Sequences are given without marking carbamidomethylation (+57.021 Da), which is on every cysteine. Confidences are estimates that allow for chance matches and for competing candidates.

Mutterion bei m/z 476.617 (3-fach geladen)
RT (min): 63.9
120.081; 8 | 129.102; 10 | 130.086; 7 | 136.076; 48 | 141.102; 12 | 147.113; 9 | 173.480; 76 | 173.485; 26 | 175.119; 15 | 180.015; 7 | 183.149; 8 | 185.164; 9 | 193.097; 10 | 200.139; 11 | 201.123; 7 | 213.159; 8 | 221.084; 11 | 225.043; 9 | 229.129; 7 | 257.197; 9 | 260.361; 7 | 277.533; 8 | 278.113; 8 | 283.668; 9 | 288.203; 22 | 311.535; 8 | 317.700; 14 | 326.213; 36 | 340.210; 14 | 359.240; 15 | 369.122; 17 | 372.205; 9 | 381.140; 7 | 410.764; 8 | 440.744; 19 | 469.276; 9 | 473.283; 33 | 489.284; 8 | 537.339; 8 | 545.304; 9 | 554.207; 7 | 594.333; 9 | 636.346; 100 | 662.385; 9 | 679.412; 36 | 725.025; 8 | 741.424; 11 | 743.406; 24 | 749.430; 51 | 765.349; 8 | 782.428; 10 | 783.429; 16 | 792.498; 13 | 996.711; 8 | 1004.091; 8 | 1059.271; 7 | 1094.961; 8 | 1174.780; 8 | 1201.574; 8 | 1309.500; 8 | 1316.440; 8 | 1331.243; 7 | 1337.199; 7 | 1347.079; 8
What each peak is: 129.102 is b2++ | 136.076 is imm(Y) | 175.119 is y1+ | 229.129 is y2-NH3+ | 257.197 is b2+ | 283.668 is b5++ | 340.210 is b6++ | 359.240 is y3+ | 469.276 is b4+ | 473.283 is y4+ | 636.346 is y5+ | 662.385 is b6-NH3+ | 679.412 is b6+ | 749.430 is y6+ | 792.498 is b7+
Peptide candidates:
#1 KKPDPLIYNLAR | 99%
Mods: none
Theoretical neutral mass: 1426.8296 Da
Matched intensity: 39%
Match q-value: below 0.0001
Protein's organism: Chlamydomonas reinhardtii
Observed mass: 1426.829 Da
Order taken from the database: P3-D4, L10-A11

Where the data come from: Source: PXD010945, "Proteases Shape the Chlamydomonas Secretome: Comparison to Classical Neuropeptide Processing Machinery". This sample is of Chlamydomonas reinhardtii origin. Experimental condition: material: soluble secretome of mating gametes; extract: SDS-PAGE gel slice, tryptic digest. Protease used: trypsin. Fragmentation was carried out by HCD, with Orbitrap Fusion as the instrument.